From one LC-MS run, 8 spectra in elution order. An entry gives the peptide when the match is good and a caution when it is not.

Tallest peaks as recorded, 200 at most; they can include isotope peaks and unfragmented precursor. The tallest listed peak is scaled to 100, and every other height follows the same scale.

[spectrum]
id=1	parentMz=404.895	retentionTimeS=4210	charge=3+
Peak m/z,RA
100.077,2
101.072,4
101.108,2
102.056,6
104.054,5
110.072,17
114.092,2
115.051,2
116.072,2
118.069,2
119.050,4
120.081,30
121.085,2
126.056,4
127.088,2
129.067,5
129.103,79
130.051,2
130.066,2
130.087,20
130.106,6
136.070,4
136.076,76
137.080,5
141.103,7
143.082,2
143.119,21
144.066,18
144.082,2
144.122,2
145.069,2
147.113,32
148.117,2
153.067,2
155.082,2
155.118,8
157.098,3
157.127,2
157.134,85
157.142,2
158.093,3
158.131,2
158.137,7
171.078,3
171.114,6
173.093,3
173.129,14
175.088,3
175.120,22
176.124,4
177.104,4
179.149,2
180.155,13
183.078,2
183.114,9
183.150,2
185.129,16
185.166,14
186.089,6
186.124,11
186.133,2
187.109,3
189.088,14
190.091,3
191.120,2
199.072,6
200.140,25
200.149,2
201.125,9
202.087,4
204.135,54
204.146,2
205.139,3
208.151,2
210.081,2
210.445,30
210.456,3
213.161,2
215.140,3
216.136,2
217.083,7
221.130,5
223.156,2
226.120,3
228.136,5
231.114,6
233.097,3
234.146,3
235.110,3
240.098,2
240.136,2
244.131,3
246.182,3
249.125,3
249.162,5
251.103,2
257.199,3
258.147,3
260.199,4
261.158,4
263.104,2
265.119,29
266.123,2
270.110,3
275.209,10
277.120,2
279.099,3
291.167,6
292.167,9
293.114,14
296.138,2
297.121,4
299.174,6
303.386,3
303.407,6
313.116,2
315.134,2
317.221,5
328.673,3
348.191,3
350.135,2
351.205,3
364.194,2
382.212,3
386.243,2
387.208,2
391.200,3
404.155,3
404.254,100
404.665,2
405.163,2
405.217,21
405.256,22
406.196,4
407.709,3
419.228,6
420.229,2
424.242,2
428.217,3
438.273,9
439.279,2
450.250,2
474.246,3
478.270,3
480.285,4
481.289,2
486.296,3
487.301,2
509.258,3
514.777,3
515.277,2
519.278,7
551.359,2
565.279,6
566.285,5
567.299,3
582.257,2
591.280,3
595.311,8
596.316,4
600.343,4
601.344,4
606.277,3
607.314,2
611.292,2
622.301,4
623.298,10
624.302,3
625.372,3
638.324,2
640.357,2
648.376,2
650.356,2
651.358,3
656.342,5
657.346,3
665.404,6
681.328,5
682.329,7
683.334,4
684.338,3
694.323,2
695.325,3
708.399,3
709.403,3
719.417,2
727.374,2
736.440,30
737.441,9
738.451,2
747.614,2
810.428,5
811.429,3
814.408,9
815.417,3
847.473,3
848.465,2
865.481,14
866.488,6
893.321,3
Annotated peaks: immonium K 101.11, immonium E 102.06, y1-H2O 129.10, y1-NH3 130.09, immonium Y 136.08, immonium Y M+1 137.08, y1 147.11, y1 M+1 148.12, a2 157.13, b2 185.13, y2-H2O 257.20, y2 275.21, int(EAN-H2O) 297.12, int(ANL) 299.17, int(EAN) 315.13, b3 348.19, int(NLY) 391.20, int(IYE) 406.20, y7-H2O^2+ 424.24, int(EANL) 428.22, y3 438.27, y3 M+1 439.28, y8^2+ 514.78, y8^2+ M+1 515.28, y4 551.36, y5-NH3 648.38, y5 665.40, y6-NH3 719.42, y6 736.44, y6 M+1 737.44, y6 M+2 738.45, y7-H2O 847.47, y7 865.48, y7 M+1 866.49
Proposed sequence: AIYEANLYKK
Conf.: confident, 99%
Formula: C57H89N13O16 | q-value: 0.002 | Cleavage: one end was not made by the enzyme

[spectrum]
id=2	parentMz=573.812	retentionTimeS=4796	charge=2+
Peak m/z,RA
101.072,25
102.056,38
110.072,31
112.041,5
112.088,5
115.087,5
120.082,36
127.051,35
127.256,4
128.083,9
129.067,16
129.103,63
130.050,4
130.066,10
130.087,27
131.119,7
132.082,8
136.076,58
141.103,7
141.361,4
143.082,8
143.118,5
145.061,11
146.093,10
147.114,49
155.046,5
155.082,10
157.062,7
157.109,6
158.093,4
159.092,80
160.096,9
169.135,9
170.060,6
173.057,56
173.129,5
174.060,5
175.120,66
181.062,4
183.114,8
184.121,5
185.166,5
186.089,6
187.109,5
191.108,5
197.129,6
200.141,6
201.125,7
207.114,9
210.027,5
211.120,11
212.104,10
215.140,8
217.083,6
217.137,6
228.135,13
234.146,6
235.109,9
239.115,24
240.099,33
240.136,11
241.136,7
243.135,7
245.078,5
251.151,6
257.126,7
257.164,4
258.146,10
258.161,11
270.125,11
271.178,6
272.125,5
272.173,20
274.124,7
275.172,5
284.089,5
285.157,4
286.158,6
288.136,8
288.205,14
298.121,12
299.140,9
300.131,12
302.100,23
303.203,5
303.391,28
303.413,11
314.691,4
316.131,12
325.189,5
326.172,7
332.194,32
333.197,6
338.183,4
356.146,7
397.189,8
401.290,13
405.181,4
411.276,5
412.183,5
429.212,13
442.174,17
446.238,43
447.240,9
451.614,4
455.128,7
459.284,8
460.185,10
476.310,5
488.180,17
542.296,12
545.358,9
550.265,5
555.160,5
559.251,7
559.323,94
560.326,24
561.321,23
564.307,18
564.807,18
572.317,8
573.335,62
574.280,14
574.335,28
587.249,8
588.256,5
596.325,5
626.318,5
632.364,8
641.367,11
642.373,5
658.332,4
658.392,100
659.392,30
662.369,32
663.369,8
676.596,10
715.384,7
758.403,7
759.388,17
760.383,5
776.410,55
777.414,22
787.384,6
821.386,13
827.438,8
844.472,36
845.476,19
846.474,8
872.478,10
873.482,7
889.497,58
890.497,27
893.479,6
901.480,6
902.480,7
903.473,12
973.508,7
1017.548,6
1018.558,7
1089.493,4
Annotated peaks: a1 101.07, immonium R-NH3 112.09, y1-H2O 157.11, y1-NH3 158.09, y1 175.12, b2-H2O 239.12, b2-NH3 240.10, b2 257.13, y2-NH3 271.18, y2 288.21, y3 401.29, y4 561.32, p-H2O^2+ 564.31, p-H2O^2+ M+1 564.81, y5 662.37, y5 M+1 663.37, y6-H2O 758.40, y6-NH3 759.39, y6 776.41, y6 M+1 777.41, y7-NH3 872.48, y7-NH3 M+1 873.48, y7 889.50, y7 M+1 890.50, y8 1017.55, y8 M+1 1018.56
Proposed sequence: QQLNTC(cam)LIR as its M+1 isotope
Conf.: confident, 99%
Formula: C47H84N16O15S | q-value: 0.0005

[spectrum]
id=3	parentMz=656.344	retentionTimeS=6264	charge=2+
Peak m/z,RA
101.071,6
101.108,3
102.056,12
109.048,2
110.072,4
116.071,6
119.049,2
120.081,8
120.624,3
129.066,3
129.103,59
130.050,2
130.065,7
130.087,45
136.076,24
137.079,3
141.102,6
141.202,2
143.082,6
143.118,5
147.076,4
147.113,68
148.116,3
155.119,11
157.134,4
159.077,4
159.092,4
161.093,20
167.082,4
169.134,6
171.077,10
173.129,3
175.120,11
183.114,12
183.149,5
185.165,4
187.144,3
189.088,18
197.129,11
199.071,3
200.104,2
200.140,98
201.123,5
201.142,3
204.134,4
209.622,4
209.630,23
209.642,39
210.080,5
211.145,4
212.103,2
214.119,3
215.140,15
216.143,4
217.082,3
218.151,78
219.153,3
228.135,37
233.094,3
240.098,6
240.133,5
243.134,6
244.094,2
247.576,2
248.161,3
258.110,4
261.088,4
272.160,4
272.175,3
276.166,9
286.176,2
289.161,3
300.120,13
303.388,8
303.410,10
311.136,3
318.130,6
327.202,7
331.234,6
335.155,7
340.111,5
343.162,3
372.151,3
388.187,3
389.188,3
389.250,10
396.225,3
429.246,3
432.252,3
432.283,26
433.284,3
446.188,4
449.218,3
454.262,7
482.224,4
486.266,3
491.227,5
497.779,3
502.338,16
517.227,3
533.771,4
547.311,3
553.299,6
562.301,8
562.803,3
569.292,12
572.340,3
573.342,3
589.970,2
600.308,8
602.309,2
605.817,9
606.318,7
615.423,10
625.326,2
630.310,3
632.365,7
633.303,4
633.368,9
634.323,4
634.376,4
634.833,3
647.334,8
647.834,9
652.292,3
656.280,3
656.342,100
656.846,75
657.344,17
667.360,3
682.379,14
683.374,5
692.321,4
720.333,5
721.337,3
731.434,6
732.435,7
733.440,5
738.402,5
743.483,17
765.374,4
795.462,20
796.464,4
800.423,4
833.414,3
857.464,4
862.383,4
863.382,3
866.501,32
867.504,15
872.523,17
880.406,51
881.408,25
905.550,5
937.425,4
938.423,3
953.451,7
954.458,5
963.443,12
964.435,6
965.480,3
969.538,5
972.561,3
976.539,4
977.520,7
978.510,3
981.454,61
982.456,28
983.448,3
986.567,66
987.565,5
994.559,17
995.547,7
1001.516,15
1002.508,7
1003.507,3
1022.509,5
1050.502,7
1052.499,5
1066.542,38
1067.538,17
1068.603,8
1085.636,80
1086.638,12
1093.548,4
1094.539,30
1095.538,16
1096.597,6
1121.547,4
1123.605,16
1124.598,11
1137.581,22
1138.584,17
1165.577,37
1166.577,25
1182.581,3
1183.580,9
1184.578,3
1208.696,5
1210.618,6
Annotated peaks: immonium Q 101.07, immonium K 101.11, immonium E 102.06, y1-H2O 129.10, y1-NH3 130.09, y1 147.11, y1 M+1 148.12, a2 161.09, b2-H2O 171.08, int(TI-CO) 187.14, b2 189.09, int(TI-H2O) 197.13, int(SE-H2O) 199.07, int(QA) 200.10, y2-H2O 200.14, y2-NH3 201.12, y2-H2O M+1 201.14, int(TI) 215.14, int(TI) M+1 216.14, int(SE) 217.08, y2 218.15, y2 M+1 219.15, int(EQ-H2O) 240.10, int(EQ) 258.11, int(TIA) 286.18, b3-H2O 300.12, b3 318.13, y3 331.23, y4 432.28, y4 M+1 433.28, b4 446.19, y9^2+ 497.78, b5 517.23, y10-H2O^2+ 553.30, y10^2+ 562.30, y10^2+ M+1 562.80, y5 569.29, y11^2+ 605.82, y11^2+ M+1 606.32, b6 630.31, p-H2O^2+ 647.33, p-NH3^2+ 647.83, p^2+ 656.34, p^2+ M+1 656.85, p^2+ M+2 657.34, y6 682.38, y7 795.46, y7 M+1 796.46, y8 866.50, y8 M+1 867.50, b8 880.41, b8 M+1 881.41, b9-H2O 963.44, b9 981.45, b9 M+1 982.46, y9 994.56, a10 1066.54, a10 M+1 1067.54, b10 1094.54, b10 M+1 1095.54, y10 1123.61, a11 1137.58, a11 M+1 1138.58, b11 1165.58, b11 M+1 1166.58
Proposed sequence: TSEQALLDTIAK + a sodium ion in place of a proton (+21.982 Da) (site open)
Conf.: probable, 90%

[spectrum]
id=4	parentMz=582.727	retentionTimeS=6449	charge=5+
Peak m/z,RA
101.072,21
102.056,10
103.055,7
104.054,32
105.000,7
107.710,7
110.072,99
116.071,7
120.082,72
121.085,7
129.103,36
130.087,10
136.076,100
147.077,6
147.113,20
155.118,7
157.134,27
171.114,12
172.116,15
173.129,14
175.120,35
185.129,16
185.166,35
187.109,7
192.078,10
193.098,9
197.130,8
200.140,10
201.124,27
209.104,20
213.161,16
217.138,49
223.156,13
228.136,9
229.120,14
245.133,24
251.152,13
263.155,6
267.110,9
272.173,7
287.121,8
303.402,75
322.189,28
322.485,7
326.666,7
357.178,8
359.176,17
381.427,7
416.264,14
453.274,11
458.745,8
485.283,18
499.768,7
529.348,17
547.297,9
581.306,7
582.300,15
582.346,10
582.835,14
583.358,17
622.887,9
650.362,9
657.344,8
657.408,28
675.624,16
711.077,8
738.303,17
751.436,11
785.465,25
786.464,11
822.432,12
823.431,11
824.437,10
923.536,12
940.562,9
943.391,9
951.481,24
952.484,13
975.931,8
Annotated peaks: immonium Q 101.07, immonium E 102.06, immonium H 110.07, immonium Y 136.08, a2 157.13, y1 175.12, b2 185.13, b3 322.19, y3 416.26, y4 529.35, b6 650.36, y5 657.41, y6 785.47, y6 M+1 786.46
Proposed sequence: IAHINTEHVRPLYTVLEHQQLQLR as its M+1 isotope
Conf.: probable, 90%
Formula: C130H210N40O36 | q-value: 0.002

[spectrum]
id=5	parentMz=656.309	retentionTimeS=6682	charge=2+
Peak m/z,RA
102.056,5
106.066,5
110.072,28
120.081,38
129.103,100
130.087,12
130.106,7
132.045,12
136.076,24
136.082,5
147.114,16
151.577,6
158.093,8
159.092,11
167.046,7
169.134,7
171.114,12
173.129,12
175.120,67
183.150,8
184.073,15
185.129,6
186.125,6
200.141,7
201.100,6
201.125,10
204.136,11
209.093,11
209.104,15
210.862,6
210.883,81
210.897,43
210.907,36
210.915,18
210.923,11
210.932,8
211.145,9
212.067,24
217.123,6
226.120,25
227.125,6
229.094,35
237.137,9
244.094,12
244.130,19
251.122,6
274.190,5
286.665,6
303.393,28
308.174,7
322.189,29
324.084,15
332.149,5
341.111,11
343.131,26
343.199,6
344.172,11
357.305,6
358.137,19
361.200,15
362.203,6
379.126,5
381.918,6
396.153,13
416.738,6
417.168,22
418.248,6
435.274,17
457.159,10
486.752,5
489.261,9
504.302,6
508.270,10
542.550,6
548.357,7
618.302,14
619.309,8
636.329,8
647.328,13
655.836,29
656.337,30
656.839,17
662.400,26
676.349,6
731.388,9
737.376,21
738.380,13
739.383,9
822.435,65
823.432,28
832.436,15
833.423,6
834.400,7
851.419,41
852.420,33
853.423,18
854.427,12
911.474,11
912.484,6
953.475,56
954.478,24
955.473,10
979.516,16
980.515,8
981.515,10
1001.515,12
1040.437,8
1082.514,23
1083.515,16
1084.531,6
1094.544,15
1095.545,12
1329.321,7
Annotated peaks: immonium E 102.06, immonium F 120.08, y1-NH3 158.09, y1 175.12, a2 201.10, b2-NH3 212.07, b2 229.09, y2 322.19, b3-NH3 341.11, b3 358.14, y3-NH3 418.25, y3 435.27, y4 548.36, y5 662.40, y6 822.44, y6 M+1 823.43, y7 953.48, y7 M+1 954.48, y7 M+2 955.47, y8 1082.51, y8 M+1 1083.52
Proposed sequence: NNEMC(cam)NLIFR as its M+1 isotope
Conf.: confident, 99%
Formula: C54H87N17O17S2 | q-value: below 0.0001

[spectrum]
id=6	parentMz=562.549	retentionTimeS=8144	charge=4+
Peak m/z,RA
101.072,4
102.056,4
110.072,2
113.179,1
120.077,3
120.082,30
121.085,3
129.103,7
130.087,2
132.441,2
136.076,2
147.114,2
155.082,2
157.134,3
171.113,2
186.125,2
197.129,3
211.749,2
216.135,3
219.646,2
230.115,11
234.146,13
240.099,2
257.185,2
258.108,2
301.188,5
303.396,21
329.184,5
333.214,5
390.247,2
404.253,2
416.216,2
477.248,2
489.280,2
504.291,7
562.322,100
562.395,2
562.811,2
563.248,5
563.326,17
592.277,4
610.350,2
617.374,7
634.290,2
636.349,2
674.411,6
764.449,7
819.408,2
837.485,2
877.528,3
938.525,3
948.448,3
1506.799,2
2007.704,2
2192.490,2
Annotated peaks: a1 101.07, immonium E 102.06, immonium H 110.07, immonium F 120.08, immonium F M+1 121.09, y1-H2O 129.10, y1-NH3 130.09, y1 147.11, int(TLN) 329.18, y3 390.25, y4 504.29, b5-NH3 592.28, y5 617.37, y6 764.45, b7-NH3 819.41, y7 877.53, b8-NH3 948.45
Proposed sequence: QLEHTLNEFEQLFLNSRK as its M+1 isotope
Conf.: probable, 85%
Formula: C100H156N28O31 | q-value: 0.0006

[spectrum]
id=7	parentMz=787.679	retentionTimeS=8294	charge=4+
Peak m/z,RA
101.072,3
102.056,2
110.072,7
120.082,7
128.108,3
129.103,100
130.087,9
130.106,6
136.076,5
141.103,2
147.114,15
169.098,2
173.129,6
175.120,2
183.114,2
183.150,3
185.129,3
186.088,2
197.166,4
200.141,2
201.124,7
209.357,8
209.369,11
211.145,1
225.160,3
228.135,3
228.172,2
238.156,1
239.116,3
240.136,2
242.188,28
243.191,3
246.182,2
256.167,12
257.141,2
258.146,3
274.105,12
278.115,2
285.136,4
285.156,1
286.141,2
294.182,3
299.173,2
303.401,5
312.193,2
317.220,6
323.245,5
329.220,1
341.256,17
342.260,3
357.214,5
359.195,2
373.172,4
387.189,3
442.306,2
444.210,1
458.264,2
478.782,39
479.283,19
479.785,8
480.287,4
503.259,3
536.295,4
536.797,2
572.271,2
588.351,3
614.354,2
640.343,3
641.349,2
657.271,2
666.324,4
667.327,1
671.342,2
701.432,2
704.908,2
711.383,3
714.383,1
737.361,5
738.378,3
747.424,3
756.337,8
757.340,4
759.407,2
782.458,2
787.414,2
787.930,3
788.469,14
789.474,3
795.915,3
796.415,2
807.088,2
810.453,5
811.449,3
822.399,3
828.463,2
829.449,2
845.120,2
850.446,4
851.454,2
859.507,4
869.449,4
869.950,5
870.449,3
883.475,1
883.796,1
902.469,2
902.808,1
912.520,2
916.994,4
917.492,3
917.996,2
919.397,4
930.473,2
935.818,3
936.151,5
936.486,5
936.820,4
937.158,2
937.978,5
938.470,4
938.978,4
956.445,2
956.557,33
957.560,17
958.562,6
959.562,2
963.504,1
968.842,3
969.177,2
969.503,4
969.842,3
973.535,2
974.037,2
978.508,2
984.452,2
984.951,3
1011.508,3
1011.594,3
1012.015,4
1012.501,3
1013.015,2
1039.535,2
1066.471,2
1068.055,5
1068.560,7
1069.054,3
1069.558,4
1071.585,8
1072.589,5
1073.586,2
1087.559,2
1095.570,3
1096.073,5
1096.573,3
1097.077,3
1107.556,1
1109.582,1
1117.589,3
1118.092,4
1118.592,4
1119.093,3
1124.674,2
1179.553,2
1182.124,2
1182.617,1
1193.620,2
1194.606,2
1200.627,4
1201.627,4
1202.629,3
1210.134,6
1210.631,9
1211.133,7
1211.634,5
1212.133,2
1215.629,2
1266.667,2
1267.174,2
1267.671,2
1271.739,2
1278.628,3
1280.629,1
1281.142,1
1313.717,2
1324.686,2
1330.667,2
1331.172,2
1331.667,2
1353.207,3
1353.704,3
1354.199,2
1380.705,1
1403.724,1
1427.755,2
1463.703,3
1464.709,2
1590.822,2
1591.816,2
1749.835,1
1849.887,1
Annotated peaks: immonium Q 101.07, immonium E 102.06, immonium H 110.07, immonium F 120.08, y1-H2O 129.10, y1-NH3 130.09, y1-H2O M+1 130.11, immonium Y 136.08, int(PA-CO) 141.10, y1 147.11, int(PA) 169.10, int(VT-CO) 173.13, int(VT-H2O) 183.11, int(GQ) 186.09, int(QV-CO) 200.14, int(VT) 201.12, b2-NH3 225.16, int(QV) 228.14, y2-H2O 228.17, int(VTG-H2O) 240.14, b2 242.19, b2 M+1 243.19, y2 246.18, int(FH-CO) 257.14, int(VTG) 258.15, int(TGD) 274.11, int(YN) 278.12, int(FH) 285.14, int(GQV) 285.16, int(GDL) 286.14, int(LGQ) 299.17, y3 317.22, b3-H2O 323.25, int(KVT) 329.22, b3 341.26, b3 M+1 342.26, int(VTGD) 373.17, int(TGDL) 387.19, b4 442.31, y9^2+ 478.78, y9^2+ M+1 479.28, y9^2+ M+2 479.79, y9^2+ M+3 480.29, y10^2+ 536.30, y10^2+ M+1 536.80, y5 588.35, b6 614.35, int(PASIRD) 640.34, int(PASIRD) M+1 641.35, y6 701.43, b13^2+ 704.91, y13^2+ 714.38, y14^2+ 795.92, y14^2+ M+1 796.42, y21^3+ 807.09, y8 859.51, y15^2+ 869.45, y15^2+ M+1 869.95, y15^2+ M+2 870.45, b9 912.52, b16^2+ 916.99, b16^2+ M+1 917.49, b16^2+ M+2 918.00, y25^3+ 935.82, y25^3+ M+1 936.15, y25^3+ M+2 936.49, y25^3+ M+3 936.82, y16^2+ 937.98, y9 956.56, y9 M+1 957.56, y9 M+2 958.56, y9 M+3 959.56, y26^3+ 968.84, y26^3+ M+1 969.18, y26^3+ M+2 969.50, y26^3+ M+3 969.84, b17^2+ 973.54, b17^2+ M+1 974.04, y17^2+ 1011.51, b10 1011.59, y17^2+ M+1 1012.02, y18^2+ 1068.06, y18^2+ M+1 1068.56, y18^2+ M+2 1069.05, y18^2+ M+3 1069.56, y10 1071.59, y10 M+1 1072.59, y10 M+2 1073.59, b19^2+ 1095.57, b19^2+ M+1 1096.07, b19^2+ M+2 1096.57, b19^2+ M+3 1097.08, y19^2+ 1117.59, y19^2+ M+1 1118.09, y19^2+ M+2 1118.59, y19^2+ M+3 1119.09, b11 1124.67, y11 1200.63, y11 M+1 1201.63, y11 M+2 1202.63, y21^2+ 1210.13, y21^2+ M+1 1210.63, y21^2+ M+2 1211.13, y21^2+ M+3 1211.63, y22^2+ 1266.67, y22^2+ M+1 1267.17, y22^2+ M+2 1267.67, b12 1271.74, y12 1313.72, y13 1427.76, y14 1590.82, y14 M+1 1591.82
Proposed sequence: LKVTGDLGQVLFHFYNLEDPASIRDAVK as its M+2 isotope
Conf.: confident, 99%
Formula: C144H225N37O42 | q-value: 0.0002

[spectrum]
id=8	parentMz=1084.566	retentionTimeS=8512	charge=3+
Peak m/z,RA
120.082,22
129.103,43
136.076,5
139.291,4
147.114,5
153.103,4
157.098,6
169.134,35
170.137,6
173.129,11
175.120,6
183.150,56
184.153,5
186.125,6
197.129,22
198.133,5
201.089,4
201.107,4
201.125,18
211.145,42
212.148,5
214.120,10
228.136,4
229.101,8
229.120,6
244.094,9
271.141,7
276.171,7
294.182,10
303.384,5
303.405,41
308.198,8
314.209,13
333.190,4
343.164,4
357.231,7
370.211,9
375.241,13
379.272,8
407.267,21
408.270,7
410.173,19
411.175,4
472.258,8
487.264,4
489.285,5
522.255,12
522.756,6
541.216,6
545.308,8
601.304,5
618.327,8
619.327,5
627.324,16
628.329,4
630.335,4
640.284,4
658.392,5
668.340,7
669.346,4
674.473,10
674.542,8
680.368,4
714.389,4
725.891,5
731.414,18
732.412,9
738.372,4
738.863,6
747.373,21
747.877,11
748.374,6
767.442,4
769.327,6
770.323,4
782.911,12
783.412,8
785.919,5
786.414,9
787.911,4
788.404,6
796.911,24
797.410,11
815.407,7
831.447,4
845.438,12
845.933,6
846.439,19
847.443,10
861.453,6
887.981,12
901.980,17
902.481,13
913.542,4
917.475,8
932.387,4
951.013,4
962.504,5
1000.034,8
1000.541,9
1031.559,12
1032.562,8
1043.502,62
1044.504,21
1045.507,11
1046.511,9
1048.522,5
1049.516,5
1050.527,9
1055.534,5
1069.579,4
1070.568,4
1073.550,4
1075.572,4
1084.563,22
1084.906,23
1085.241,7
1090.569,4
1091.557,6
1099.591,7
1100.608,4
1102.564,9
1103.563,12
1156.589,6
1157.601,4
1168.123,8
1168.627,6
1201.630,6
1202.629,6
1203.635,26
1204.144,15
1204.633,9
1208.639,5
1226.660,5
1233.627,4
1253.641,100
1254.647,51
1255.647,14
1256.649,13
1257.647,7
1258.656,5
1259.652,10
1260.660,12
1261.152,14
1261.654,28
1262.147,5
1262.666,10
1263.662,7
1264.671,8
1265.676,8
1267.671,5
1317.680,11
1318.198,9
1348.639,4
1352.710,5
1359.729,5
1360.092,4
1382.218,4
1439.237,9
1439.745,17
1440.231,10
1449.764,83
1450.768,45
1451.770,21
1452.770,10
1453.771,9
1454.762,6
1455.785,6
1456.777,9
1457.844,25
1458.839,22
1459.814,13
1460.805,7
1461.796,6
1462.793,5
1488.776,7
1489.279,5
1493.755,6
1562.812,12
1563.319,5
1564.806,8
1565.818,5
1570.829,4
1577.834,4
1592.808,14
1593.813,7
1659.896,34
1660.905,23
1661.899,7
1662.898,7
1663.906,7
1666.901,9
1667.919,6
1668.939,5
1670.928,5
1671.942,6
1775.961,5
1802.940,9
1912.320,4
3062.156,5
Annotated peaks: -
Proposed sequence: unassigned

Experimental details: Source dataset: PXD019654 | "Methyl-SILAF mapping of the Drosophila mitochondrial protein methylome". Sample species: Drosophila melanogaster. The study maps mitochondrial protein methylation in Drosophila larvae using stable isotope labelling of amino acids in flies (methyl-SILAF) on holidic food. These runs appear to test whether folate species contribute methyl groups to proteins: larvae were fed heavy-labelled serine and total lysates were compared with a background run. Larvae grown on holidic food with light or isotope-labelled serine; total larval proteins reduced, alkylated, trypsin-digested, desalted on C18; LC-MS/MS on Q Exactive HF. The protease used was trypsin. The method of fragmentation was HCD.